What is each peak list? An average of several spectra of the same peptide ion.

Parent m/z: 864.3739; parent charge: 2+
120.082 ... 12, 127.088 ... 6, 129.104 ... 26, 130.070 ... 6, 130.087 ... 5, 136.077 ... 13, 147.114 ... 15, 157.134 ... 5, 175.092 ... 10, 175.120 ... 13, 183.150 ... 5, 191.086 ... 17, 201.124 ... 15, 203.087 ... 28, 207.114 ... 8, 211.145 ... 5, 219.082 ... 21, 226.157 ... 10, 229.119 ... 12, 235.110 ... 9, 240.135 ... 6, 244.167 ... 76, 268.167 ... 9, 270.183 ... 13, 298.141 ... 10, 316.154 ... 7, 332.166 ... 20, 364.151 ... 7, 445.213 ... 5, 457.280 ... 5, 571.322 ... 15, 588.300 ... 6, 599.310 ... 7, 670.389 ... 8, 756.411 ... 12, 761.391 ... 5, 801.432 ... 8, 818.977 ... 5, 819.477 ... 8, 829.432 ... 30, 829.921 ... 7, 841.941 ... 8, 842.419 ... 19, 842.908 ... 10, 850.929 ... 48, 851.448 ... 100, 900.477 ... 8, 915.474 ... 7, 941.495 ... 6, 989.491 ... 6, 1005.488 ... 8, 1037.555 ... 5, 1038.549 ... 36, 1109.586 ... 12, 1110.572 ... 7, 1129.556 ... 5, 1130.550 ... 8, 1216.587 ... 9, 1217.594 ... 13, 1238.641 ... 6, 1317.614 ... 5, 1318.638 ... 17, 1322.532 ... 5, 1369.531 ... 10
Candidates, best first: {"M[Oxidation]AIC[Carbamidomethyl]GSCGMMVNNVPK": "90%", "MAIC[Carbamidomethyl]GSCGM[Oxidation]MVNNVPK": "5%"}
Modifications: oxidation on M1 and carbamidomethylation on C4 | Molecular formula: C68H118N20O22S5 | Calculated monoisotopic mass: 1726.7333 Da | Bond coverage: 9 of 15 | Protein: Fumarate reductase iron-sulfur subunit (frdB, P0AC47) | Order not shown by the fragments: M1-A2, C4-C7, G8-M9, N13-V14
Fragment ions for the leading candidate: y2 = 244.167, y1-H2O = 129.104, b2 = 219.082, b3 = 332.166, a2 = 191.086, y5 = 571.322, y1 = 147.114, y2-H2O = 226.157, b3-CH4SO = 268.167, y7 = 801.432, y6 = 670.389, y9 = 989.491, y1-NH3 = 130.087, y4 = 457.280

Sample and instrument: The biological material was derived from Escherichia coli. Fragmentation was carried out by HCD.